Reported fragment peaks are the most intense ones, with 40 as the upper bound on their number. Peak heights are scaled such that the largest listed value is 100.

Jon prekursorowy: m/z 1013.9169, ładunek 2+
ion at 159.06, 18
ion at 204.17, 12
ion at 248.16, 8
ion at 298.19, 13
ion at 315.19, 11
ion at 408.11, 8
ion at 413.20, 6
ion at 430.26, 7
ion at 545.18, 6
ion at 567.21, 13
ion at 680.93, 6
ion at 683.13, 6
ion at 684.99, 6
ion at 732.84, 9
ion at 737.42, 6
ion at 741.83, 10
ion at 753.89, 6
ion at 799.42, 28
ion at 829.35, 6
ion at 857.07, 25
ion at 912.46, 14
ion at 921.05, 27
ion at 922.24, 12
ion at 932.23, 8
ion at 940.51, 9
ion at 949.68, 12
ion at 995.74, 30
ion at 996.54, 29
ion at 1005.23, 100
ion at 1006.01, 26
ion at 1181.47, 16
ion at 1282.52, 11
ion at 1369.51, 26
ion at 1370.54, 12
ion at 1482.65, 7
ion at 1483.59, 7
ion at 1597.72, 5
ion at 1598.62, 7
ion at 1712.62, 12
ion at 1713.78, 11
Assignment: no reliable match
Measured neutral mass: 2025.819 Da

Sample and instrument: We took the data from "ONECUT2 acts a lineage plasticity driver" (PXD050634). Taxon: Homo sapiens. Experimental condition: treatment: Myc-Trap pull-down (bait ONECUT2-myc); extract: Myc-Trap immunoprecipitate, in-gel tryptic digest. Protease used: trypsin. The measurements were made on Orbitrap Fusion Lumos. Fragment tolerance: 0.5 m/z.